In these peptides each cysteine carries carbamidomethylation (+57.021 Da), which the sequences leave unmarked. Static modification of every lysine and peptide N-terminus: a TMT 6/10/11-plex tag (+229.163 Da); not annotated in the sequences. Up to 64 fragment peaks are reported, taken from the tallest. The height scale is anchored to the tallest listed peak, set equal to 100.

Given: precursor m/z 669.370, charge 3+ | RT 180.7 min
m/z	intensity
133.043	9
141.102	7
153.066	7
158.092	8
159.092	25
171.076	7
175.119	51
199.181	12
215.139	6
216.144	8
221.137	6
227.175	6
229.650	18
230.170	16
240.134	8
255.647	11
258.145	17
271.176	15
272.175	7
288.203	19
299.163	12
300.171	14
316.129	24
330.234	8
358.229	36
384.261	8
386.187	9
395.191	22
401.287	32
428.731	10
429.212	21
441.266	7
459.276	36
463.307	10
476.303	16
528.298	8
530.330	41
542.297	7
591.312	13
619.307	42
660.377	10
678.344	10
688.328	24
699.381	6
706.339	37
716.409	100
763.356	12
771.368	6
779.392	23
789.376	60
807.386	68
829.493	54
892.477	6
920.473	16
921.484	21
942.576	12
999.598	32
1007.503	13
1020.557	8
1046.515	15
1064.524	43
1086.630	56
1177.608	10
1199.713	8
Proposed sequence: QTCSTLSGLLWELIR (prob. 99%)
PTMs: only the fixed ones; Elemental formula: C86[13C]4H149N22[15N]O26S; Cleavages seen: 14 of 14; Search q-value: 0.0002; From protein: Argininosuccinate lyase (ASL, P04424); Residues: 127-141; Organism: Homo sapiens
Fragment annotation:
- 133.043: immonium C(cam)
- 158.092: y1-NH3
- 159.092: immonium W
- 175.119: y1
- 199.181: int LL-CO
- 215.139: int TL
- 227.175: int LL
- 230.170: cleaved tag
- 240.134: int LSG-H2O
- 258.145: int LSG
- 271.176: y2-NH3
- 272.175: int LW-CO
- 288.203: y2
- 300.171: int LW
- 316.129: int WE
- 330.234: a1
- 358.229: b1
- 384.261: y3-NH3
- 401.287: y3
- 429.212: int LWE
- 441.266: b2-H2O
- 459.276: b2
- 530.330: y4
- 542.297: int LLWE
- 591.312: a3
- 619.307: b3
- 678.344: a4
- 688.328: b4-H2O
- 699.381: y5-NH3
- 706.339: b4
- 716.409: y5
- 779.392: a5
- 789.376: b5-H2O
- 807.386: b5
- 829.493: y6
- 892.477: a6
- 920.473: b6
- 942.576: y7
- 999.598: y8
- 1007.503: b7
- 1046.515: b8-H2O
- 1064.524: b8
- 1086.630: y9
- 1177.608: b9
- 1199.713: y10

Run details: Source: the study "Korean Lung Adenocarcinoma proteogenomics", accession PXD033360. Taxon: Homo sapiens. Recorded for this sample: material: lung tissue; clinical group: never-smoker lung adenocarcinoma without EGFR or ALK alteration; extract: tryptic peptides, high-pH reversed-phase fraction, global proteome; fraction: 21. Enzymatic digestion was performed using trypsin. The mass spectrometer used was Q Exactive, with HCD as the fragmentation method.